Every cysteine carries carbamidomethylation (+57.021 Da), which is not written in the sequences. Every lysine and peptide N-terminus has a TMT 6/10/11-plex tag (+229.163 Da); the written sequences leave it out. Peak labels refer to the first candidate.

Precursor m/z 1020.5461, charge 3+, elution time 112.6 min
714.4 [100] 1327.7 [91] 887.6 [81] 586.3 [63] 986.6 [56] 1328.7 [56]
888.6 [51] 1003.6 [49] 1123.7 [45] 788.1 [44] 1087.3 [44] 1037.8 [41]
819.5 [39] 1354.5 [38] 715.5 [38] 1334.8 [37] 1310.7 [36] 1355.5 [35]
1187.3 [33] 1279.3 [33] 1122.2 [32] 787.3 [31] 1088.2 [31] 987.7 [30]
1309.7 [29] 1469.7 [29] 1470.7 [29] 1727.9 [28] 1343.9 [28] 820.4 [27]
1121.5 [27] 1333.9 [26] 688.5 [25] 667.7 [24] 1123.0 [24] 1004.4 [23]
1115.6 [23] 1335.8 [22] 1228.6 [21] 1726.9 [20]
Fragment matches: 688.5: y4, 887.6: y6 +AQ, 986.6: y7 +V, 1123.7: y8 +H, 1333.9: y10 +PL, 667.7: y10++, 1121.5: y18++, 819.5: b5, 1469.7: b11, 1726.9: b13 +QE, 1037.8: b16++ +PLH, 1087.3: b17++ +V, 888.6: y6 isotope, 987.7: y7 isotope, 1470.7: b11 isotope
Proposed sequence: QFQADFTSLSDQEPLHVAQALQK (90%)
Matched intensity: 37%
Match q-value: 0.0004
Protein: Plasminogen activator inhibitor 1 (SERPINE1, P05121)
Organism: Homo sapiens
Observed mass: 3058.616 Da
Order not fixed by the main ion series: Q1-D5, F6-D11, Q12-E13, P14-L15, A18-Q19, A20-K23

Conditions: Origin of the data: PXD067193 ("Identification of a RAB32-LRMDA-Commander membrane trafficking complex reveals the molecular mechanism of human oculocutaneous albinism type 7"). Taxon: Homo sapiens. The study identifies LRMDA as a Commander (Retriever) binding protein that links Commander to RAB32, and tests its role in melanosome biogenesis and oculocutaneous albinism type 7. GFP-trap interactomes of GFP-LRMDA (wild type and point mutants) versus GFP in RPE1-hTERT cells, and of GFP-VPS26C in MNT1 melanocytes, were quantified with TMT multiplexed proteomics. Sample details: material: GFP-trap pulldown from cultured cells; treatment: GFP-trap pull-down; method: TMT 10plex, high-pH fractionated, SPS-MS3, Proteome Discoverer result file. The proteins had been digested by trypsin. These are CID spectra. Fragments were measured at unit resolution, so match them within 0.5 m/z.